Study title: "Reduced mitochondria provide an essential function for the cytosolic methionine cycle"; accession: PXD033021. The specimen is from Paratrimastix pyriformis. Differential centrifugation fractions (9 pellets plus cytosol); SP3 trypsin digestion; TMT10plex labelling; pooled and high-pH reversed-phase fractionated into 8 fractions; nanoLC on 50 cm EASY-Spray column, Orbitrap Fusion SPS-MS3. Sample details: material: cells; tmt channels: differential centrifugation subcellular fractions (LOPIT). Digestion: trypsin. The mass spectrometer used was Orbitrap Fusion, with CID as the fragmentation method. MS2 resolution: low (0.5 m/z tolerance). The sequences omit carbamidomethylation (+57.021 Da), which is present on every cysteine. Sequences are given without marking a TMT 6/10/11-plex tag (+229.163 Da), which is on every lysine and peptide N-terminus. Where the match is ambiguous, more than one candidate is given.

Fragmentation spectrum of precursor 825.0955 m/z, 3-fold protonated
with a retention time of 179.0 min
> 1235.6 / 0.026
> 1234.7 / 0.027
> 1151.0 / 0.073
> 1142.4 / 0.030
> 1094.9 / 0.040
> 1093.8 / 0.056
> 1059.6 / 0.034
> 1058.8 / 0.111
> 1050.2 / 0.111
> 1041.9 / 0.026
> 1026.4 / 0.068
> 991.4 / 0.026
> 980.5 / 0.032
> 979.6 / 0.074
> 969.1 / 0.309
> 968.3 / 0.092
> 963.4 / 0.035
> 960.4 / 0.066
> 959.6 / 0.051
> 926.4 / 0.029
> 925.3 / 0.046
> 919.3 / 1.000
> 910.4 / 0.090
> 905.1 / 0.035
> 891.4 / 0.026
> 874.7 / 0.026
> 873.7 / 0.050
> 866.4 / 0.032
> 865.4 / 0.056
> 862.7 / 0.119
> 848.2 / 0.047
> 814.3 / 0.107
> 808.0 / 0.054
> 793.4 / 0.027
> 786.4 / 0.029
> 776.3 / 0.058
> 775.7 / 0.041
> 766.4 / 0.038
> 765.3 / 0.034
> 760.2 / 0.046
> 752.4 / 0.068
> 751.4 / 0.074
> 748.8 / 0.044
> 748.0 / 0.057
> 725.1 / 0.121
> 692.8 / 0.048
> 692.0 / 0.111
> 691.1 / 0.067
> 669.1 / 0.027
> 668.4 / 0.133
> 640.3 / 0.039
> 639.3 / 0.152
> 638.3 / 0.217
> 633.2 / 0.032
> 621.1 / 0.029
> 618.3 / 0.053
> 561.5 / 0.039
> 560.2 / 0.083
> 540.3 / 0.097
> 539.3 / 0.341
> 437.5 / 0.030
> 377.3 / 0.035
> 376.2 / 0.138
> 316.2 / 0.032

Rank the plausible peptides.
ADAMTEAAEDFLNNIVYK (99%)

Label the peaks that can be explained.
919.3: b7; 539.3: y2; 638.3: y3; 376.2: y1; 540.3: y2 iso1; 968.3: b16++; 560.2: b9++; 979.6: y6; 751.4: y4; 865.4: y5; 618.3: b4; 377.3: y1 iso1; 866.4: y5 iso1; 980.5: y6 iso1

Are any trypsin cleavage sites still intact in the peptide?
No missed sites.

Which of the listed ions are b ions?
b4, b7, b9 and b16.

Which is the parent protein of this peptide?
Glutathione S-transferase 1 (PAPYR_2069, A0ABQ8UQQ1), residues 117 to 134.

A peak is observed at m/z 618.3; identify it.
The peak at m/z 618.3 is assigned to b4, which represents the first 4 residues (ADAM), charge 1+.